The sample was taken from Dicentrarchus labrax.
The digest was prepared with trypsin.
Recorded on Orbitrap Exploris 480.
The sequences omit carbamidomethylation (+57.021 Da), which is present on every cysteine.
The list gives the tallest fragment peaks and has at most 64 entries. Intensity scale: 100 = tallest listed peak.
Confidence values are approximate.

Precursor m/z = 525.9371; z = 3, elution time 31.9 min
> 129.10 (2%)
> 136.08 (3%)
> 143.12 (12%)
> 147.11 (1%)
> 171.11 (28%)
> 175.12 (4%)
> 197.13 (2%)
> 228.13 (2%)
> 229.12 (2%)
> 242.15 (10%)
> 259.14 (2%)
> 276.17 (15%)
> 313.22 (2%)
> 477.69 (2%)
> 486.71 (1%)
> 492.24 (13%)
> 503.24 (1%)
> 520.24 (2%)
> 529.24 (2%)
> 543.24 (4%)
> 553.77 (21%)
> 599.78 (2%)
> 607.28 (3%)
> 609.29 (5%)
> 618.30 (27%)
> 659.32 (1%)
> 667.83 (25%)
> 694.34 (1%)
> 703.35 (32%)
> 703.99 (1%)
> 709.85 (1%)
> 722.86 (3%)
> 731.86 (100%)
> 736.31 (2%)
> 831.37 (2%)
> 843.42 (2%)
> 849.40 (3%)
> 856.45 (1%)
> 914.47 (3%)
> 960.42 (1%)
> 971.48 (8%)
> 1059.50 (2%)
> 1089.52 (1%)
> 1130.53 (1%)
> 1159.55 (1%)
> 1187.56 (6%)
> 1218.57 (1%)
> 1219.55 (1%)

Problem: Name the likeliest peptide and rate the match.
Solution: LGAVETRLEDSETR
Conf.: very high

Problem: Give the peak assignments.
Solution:
* 731.86 = y13++
* 703.35 = y12++
* 171.11 = b2
* 618.30 = y10++
* 667.83 = y11++
* 553.77 = y9++
* 276.17 = y2
* 492.24 = y4
* 143.12 = a2
* 242.15 = b3
* 609.29 = y10-H2O++
* 175.12 = y1
* 722.86 = y13-H2O++
* 849.40 = y7
* 259.14 = y2-NH3
* 736.31 = y6
* 228.13 = GAV internal
* 229.12 = VE internal
* 1089.52 = y9-NH3
* 694.34 = y12-H2O++
* 659.32 = y11-NH3++
* 1218.57 = y10-NH3

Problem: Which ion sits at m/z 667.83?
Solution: Ion: y11++. m/z: 667.83. Corresponds to the last 11 residues (VETRLEDSETR), charge 2+.

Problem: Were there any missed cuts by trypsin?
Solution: 1: after R7.

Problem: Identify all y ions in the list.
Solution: y1, y2, y4, y6, y7, y9, y10, y11, y12 and y13.